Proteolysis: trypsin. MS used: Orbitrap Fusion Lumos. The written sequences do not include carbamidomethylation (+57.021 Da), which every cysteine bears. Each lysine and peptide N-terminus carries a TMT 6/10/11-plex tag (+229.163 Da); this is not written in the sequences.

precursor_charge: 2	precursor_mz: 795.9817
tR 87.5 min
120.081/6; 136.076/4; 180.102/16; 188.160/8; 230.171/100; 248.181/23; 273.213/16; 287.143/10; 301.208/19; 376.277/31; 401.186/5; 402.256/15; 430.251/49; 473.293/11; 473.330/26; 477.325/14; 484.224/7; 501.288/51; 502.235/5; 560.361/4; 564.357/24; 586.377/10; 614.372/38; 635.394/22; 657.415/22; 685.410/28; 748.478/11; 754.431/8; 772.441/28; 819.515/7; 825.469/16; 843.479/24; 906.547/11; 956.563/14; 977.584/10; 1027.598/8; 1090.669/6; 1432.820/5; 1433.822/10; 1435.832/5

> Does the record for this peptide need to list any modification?
No modifications to list.

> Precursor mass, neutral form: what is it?
1589.949 Da, found by subtracting 1.00728 from the m/z and multiplying the difference by 2.

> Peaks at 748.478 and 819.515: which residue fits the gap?
The distance between the peaks is 71.037, which fits the residue mass of alanine (A), 71.037.

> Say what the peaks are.
230.171 [intact tag], 273.213 [a1], 301.208 [b1], 376.277 [y1], 402.256 [a2], 430.251 [b2], 473.293 [a3], 477.325 [y2], 501.288 [b3], 564.357 [y3], 586.377 [a4], 614.372 [b4], 635.394 [y4], 657.415 [a5], 685.410 [b5], 748.478 [y5], 754.431 [b6-H2O], 772.441 [b6], 819.515 [y6], 825.469 [b7-H2O], 843.479 [b7], 906.547 [y7], 956.563 [b8], 977.584 [y8], 1027.598 [b9], 1090.669 [y9]

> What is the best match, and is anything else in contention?
AEALASAIASTK (prob. 99%)

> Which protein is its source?
Armadillo repeat-containing protein 1 (Armc1, Q9D7A8), residues 193 to 204.

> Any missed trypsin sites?
None were missed.

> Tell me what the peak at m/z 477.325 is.
m/z 477.325 is due to y2, that is, the last 2 residues (TK), charge 1+.